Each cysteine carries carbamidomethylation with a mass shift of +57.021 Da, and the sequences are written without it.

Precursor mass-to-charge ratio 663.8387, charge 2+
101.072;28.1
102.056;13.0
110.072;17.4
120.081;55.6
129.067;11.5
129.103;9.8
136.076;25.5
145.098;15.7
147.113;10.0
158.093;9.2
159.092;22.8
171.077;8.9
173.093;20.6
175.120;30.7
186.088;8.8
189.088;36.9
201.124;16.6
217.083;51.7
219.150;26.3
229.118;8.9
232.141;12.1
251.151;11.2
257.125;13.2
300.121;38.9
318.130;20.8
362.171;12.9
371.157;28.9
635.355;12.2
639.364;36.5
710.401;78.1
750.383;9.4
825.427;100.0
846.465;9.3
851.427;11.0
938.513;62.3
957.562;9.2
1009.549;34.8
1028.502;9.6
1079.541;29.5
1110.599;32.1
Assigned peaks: y7 825.43; y6 710.40; y8 938.51; F immonium 120.08; b2 217.08; b3-18 300.12; a2 189.09; y5 639.36; y9 1009.55; y10 1110.60; y1 175.12; b4-18 371.16; internal AG-28 101.07; b3 318.13; internal TA 173.09; internal LD-28 201.12; internal TA-28 145.10; E immonium 102.06; internal AG 129.07; y1-17 158.09; internal LD 229.12
What it could be:
- SETALDAGFFLR 0.99
Modified residues: none; Backbone bonds with an ion: 7 of 11; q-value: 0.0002; Protein match: PTS-dependent dihydroxyacetone kinase, ADP-binding subunit DhaL (dhaL, A0ABY3ZG24); Protein positions: 2-13; Precursor neutral mass: 1325.663 Da; Order not fixed by the main ion series: S1-E2, G8-L11

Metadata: The biological source of the sample is Streptomyces rimosus subsp. rimosus. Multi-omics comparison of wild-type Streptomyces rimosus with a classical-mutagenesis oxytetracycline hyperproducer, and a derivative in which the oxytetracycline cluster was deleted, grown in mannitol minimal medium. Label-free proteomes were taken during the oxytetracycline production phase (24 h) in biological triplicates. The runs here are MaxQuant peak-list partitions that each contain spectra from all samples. Sample conditions: material: cells. Digestion enzyme: trypsin. Mass spectrometer: Q Exactive HF. Multiply charged fragments may be listed at their singly charged m/z, since the data were charge-deconvoluted.